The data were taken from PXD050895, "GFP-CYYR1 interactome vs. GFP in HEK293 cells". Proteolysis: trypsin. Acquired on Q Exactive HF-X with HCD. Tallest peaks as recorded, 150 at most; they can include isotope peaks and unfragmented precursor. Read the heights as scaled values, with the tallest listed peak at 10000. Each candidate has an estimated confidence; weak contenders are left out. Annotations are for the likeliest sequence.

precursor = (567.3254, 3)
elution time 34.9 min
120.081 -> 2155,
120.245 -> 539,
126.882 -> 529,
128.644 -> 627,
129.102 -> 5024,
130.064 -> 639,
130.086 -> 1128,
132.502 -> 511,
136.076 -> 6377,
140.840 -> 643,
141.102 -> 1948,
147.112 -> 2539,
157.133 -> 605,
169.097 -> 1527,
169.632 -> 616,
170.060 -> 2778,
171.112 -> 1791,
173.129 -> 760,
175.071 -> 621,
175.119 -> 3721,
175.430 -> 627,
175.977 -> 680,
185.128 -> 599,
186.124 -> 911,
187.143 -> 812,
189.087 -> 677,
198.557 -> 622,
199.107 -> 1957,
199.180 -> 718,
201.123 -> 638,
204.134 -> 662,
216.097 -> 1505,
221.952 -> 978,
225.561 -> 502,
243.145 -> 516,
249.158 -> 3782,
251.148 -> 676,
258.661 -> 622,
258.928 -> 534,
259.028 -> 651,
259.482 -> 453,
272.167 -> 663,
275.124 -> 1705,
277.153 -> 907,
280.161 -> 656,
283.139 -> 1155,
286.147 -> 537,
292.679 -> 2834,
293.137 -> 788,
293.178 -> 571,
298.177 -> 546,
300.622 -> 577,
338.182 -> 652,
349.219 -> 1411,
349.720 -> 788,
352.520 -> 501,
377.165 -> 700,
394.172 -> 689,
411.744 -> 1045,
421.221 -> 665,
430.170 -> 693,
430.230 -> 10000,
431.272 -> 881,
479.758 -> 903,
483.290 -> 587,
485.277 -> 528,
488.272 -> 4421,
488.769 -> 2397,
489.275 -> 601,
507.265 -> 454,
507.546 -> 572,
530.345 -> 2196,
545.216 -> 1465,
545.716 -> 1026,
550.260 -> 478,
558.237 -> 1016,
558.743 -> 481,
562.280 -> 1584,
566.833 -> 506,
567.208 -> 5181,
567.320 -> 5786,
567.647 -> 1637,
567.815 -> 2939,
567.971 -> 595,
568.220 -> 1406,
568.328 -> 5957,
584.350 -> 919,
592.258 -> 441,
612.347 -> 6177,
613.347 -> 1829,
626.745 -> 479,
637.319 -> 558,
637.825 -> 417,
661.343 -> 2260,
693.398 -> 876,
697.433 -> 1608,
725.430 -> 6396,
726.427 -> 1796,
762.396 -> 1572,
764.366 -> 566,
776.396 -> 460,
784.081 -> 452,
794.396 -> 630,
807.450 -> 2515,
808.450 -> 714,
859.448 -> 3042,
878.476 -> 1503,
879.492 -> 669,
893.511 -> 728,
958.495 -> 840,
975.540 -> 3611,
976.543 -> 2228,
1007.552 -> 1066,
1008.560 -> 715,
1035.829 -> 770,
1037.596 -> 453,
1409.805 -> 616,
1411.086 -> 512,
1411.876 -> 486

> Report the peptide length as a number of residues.
Peptide length = 15 residues.

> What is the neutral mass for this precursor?
A neutral mass of 1698.954 Da follows from (m/z − 1.00728) × 3.

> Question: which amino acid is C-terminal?
Arginine, symbol R.

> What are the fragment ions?
175.119 [y1+ +R]; 431.272 [y3+ +QK]; 530.345 [y4+ +V]; 693.398 [y5+ +Y]; 807.450 [y6+ +N]; 878.476 [y7+ +A]; 975.540 [y8+ +P]; 488.272 [y8++]; 612.347 [b6+]; 725.430 [b7+ +I]; 411.744 [b8++ +P]; 893.511 [b9+ +A]; 1007.552 [b10+ +N]; 958.495 [y8-NH3+]; 479.758 [y8-NH3++]; 129.102 [a2+]; 584.350 [a6+]; 697.433 [a7+]; 567.320 [precursor+++]; 283.139 [internal PAN]; 136.076 [immonium Y]; 488.769 [y8++ iso1]; 489.275 [y8++ iso2]; 613.347 [b6+ iso1]; 726.427 [b7+ iso1]; 808.450 [y6+ iso1]; 976.543 [y8+ iso1]; 1008.560 [b10+ iso1]

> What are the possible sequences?
- VGREGIIPANYVQKR (99%)